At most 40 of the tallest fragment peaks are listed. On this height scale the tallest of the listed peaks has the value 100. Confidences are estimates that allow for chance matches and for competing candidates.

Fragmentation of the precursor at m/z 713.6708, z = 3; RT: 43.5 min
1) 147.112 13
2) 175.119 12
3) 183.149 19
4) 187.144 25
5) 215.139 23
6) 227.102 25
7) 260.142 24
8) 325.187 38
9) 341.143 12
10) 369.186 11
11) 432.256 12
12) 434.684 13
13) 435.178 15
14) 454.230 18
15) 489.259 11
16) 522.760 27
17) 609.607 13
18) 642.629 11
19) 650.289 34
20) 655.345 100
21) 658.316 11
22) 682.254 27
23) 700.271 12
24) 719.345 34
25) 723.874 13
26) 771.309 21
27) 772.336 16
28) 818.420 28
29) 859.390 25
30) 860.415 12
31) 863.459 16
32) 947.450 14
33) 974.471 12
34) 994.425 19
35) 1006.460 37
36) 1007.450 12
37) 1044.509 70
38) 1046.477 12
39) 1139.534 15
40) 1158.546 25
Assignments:
* 175.12 = y1+ +R
* 489.26 = y3+ +QW
* 719.35 = y5+ +TE
* 818.42 = y6+ +V
* 947.45 = y7+ +E
* 1044.51 = y8+ +P
* 522.76 = y8++
* 1158.55 = y9+ +N
* 771.31 = b7+
* 434.68 = b8++ +P
* 325.19 = int. PIN
* 341.14 = int. NPE
* 454.23 = int. EPIN
Candidates, best first:
  H(+15.99)C(+71.04)VSAGEPINPEVTEQWR (prob. 0.65)
Precursor neutral mass: 2137.991 Da

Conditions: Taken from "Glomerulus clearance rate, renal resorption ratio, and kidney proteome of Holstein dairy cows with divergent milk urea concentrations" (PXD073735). Origin (species): Bos taurus. Proteins were digested with trypsin. For these measurements the instrument was Q Exactive HF.